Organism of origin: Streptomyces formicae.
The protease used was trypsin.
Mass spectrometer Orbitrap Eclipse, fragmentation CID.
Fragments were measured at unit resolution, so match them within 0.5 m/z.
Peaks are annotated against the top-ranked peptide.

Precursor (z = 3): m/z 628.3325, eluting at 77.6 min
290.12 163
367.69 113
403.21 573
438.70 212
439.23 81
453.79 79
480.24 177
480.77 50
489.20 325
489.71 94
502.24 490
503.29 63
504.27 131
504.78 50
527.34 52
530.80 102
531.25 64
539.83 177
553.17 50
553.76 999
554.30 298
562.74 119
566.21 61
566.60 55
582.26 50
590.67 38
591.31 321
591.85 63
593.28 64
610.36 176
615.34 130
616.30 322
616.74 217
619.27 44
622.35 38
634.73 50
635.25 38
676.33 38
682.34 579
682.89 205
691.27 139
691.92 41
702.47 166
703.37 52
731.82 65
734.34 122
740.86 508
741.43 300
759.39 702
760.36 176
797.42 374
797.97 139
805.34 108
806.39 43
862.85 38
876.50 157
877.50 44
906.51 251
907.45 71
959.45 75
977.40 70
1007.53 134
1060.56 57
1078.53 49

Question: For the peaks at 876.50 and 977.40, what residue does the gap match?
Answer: Gap of 100.90 observed, consistent with residue mass 101.05 for threonine (T).

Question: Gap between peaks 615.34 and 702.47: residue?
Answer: The two peaks differ by 87.13; this matches serine (S), residue mass 87.03.

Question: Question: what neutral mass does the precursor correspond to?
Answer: That works out to 1881.976 Da: (m/z − 1.00728) × 3.

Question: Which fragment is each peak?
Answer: 290.12 y2 | 403.21 y3 | 502.24 y4 | 615.34 y5 | 702.47 y6 | 759.39 y7 | 906.51 y8 | 453.79 y8++ | 1007.53 y9 | 504.27 y9++ | 1078.53 y10 | 539.83 y10++ | 619.27 b3 | 734.34 b4 | 367.69 b4++ | 805.34 b5 | 876.50 b6 | 438.70 b6++ | 977.40 b7 | 489.20 b7++ | 562.74 b8++ | 634.73 b10++ | 691.27 b11++ | 740.86 b12++ | 797.42 b13++ | 1060.56 y10-H2O | 530.80 y10-H2O++ | 959.45 b7-H2O | 480.24 b7-H2O++ | 553.76 b8-H2O++ | 582.26 b9-H2O++ | 682.34 b11-H2O++ | 731.82 b12-H2O++ | 591.31 a3 or b9++ | 503.29 y4 iso1 | 703.37 y6 iso1 | 760.36 y7 iso1 | 806.39 b5 iso1 | 877.50 b6 iso1 | 907.45 y8 iso1

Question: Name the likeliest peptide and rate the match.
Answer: {"[TMTpro]-EANDAATFGSLVIDR": "99%"}

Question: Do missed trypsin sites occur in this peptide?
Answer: Missed sites: 0.

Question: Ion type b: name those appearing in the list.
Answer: b3, b4, b5, b6, b7, b8, b10, b11, b12 and b13.

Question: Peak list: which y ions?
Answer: y2, y3, y4, y5, y6, y7, y8, y9 and y10.

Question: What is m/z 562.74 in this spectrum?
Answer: At m/z 562.74 the ion is b8++, which denotes the first 8 residues (EANDAATF), charge 2+.